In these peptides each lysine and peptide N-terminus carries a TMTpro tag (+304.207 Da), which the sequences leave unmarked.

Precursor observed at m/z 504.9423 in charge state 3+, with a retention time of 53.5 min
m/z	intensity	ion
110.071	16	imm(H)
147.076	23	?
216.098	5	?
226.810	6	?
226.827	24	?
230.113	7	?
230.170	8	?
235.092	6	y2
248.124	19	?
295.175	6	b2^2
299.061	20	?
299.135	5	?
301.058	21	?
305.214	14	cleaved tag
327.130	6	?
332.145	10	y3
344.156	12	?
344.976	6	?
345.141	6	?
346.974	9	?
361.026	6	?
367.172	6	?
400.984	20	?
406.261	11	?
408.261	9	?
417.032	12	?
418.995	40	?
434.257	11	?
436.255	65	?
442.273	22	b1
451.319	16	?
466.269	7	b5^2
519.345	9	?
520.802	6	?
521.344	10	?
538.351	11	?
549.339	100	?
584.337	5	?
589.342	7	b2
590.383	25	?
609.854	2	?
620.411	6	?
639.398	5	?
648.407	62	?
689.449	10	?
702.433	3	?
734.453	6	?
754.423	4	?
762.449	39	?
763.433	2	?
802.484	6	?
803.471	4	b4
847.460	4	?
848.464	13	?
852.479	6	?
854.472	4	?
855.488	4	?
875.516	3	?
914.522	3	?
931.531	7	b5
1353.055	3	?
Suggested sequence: HFITQHLPTD (strong)
Calculated mass: 1511.8057 Da | Bonds covered: 6 of 9 | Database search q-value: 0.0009 | Measured neutral mass: 1511.805 Da | Order not fixed by the main ion series: I3-T4, H6-L7, T9-D10
Probable second peptide in the scan: TLAVADTSK, 3+, precursor 505.31. Ions: y1 451.319, b2 519.345, y2 538.351, b3 590.383, y3 639.398, b4 689.449, y4 754.423, b6 875.516

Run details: The proteins were cleaved with trypsin. Spectra were acquired on Orbitrap Fusion Lumos.